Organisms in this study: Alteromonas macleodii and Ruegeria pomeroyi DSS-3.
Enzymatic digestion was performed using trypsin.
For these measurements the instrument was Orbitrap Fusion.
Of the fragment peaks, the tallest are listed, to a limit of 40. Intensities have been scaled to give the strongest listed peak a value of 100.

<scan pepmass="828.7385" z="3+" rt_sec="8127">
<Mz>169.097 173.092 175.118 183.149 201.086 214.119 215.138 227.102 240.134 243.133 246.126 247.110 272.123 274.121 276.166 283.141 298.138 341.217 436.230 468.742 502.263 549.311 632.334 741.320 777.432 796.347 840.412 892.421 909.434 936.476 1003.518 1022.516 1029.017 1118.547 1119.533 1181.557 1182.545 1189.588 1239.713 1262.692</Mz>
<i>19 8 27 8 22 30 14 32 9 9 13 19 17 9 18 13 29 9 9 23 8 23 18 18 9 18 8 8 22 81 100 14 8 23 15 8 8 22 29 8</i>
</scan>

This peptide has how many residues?
Its length is 23 residues.

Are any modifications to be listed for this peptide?
Yes. Modification entry: carbamidomethylation on C11.

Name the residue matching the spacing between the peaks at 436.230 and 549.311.
Subtraction gives 113.081, which matches the residue mass of leucine or isoleucine (L/I) (113.084).

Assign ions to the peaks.
175.118 y1+ +R; 436.230 y4+ +GGF; 549.311 y5+ +L; 777.432 y7+ +LD; 1003.518 y9+ +PE; 502.263 y9++; 1118.547 y10+ +D; 1189.588 y11+ +A; 169.097 b2+ +AP; 298.138 b3+ +E; 796.347 b8+; 909.434 b9+ +L; 1022.516 b10+ +L; 1182.545 b11+ +C[+57.0215]; 215.138 internal EL-CO; 227.102 internal PE; 243.133 internal EL; 246.126 internal LC[+57.0215]-CO; 274.121 internal LC[+57.0215]

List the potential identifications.
APEQPSDALLC[+57.0215]LADPELDLGGFR
How sure: confident, 99%
Also possible: -

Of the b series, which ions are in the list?
b2, b3, b8, b9, b10 and b11.